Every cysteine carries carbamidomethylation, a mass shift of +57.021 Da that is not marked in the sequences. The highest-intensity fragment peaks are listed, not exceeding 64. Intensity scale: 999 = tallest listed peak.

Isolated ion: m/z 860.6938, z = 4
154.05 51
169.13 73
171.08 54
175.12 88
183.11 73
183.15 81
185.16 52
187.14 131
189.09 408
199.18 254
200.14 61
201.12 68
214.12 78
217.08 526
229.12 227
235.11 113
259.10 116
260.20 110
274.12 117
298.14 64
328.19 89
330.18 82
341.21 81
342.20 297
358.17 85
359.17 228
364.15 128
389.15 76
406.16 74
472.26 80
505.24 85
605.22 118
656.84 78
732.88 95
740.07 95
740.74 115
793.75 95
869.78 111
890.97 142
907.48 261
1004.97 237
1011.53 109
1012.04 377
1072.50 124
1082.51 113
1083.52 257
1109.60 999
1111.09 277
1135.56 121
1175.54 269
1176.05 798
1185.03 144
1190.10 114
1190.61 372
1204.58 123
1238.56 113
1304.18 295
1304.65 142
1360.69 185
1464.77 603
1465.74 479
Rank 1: SEFSGNVIDLCPVGALTSKPYAFSARPWELK
Confidence: weak, 60%
Other candidates: something else [weak, 40%]
Explained peaks: 260.20: y2 +LK, 1464.77: y12, 732.88: y12++, 890.97: y15++ +TSK, 1011.53: y18++ +GAL, 1109.60: y20++ +PV, 740.07: y20+++, 217.08: b2 +SE, 364.15: b3 +F, 605.22: b6-NH3, 189.09: a2, 259.10: int. SGN, 328.19: int. VID, 342.20: int. IDL, 389.15: int. DLC

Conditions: Proteins were cut into peptides with trypsin. Which instrument? Q Exactive.